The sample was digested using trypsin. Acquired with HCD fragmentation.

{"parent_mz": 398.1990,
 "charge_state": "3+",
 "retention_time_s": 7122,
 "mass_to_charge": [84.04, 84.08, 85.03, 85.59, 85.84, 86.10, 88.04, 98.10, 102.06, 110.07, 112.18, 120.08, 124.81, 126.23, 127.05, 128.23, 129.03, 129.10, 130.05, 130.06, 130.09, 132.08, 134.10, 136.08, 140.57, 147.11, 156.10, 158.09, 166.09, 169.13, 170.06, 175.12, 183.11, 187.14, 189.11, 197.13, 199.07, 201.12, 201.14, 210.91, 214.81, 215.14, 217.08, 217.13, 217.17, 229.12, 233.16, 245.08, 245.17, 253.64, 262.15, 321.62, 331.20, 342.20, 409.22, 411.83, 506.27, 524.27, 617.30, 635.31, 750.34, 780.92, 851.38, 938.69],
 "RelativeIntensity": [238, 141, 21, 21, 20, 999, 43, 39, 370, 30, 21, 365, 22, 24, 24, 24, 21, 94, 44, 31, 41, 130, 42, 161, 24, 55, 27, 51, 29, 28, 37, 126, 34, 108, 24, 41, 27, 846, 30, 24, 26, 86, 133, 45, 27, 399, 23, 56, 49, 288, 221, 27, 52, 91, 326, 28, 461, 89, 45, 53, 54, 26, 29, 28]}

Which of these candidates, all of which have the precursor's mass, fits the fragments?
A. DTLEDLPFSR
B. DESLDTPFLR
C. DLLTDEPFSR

Choose C, DLLTDEPFSR.

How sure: confident
Explained peaks:
84.04,imm. E-H2O
86.10,imm. L/I
88.04,a1
102.06,imm. E
120.08,imm. F
158.09,y1-NH3
175.12,y1
187.14,int. LT-CO
197.13,int. LT-H2O
199.07,int. TD-H2O
201.12,a2
215.14,int. LT
217.08,int. TD
229.12,b2
245.08,int. DE
253.64,y4²⁺
262.15,y2
342.20,b3
409.22,y3
506.27,y4
617.30,y5-H2O
635.31,y5
750.34,y6
851.38,y7